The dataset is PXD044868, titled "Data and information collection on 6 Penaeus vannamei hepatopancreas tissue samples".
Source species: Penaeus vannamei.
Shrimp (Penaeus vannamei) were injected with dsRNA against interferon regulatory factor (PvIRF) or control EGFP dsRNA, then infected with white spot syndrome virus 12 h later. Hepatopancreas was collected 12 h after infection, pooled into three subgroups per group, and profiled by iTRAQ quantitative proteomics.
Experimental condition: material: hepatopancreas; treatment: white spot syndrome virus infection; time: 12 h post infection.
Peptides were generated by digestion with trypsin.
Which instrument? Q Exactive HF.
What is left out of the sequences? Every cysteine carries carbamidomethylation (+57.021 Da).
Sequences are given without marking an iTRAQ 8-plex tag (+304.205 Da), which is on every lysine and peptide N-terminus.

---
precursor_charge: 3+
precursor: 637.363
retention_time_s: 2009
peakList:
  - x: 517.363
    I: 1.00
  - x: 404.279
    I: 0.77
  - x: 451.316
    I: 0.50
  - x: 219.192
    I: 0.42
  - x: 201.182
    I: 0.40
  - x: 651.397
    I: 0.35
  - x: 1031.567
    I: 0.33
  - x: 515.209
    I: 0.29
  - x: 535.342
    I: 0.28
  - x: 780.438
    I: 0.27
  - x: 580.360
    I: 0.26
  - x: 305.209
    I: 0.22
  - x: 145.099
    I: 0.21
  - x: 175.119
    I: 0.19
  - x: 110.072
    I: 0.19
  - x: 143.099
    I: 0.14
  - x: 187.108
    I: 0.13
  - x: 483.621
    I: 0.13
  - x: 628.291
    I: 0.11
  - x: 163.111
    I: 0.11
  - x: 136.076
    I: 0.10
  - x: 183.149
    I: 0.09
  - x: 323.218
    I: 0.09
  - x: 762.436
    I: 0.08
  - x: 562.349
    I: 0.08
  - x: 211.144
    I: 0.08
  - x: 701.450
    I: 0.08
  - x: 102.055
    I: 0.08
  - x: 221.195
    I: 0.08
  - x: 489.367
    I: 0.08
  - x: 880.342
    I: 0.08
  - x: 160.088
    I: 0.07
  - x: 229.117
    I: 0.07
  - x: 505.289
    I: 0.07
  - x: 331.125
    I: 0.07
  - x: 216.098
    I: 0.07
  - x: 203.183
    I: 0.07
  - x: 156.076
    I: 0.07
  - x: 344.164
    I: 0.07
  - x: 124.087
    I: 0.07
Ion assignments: y1 +K = 451.316 | y2 +E = 580.360 | y3 +A = 651.397 | y4 +E = 780.438 | b1 +V = 404.279 | b2 +L = 517.363 | b4 +PS = 701.450 | b7 +SQD = 1031.567 | y2-H2O = 562.349 | y4-H2O = 762.436 | a2 = 489.367 | internal LP-CO = 183.149 | internal LP = 211.144 | internal SQ = 216.098 | internal VE = 229.117 | internal SQD = 331.125 | internal PSSQD = 515.209 | imm. E = 102.055
Leading candidate: VLPSSQDVEAEK [very strong]
PTMs: only the fixed ones
Chemical formula: C69[13C]14H140N20[15N]2O28
Calculated mass: 1909.0618 Da
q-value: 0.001
Protein match: Beta-thymosin 3 (C7M84_021315, A0A423U8V3)
Cleavage: one end was not made by the enzyme
Residues the ladder does not order: P3-S4, S5-D7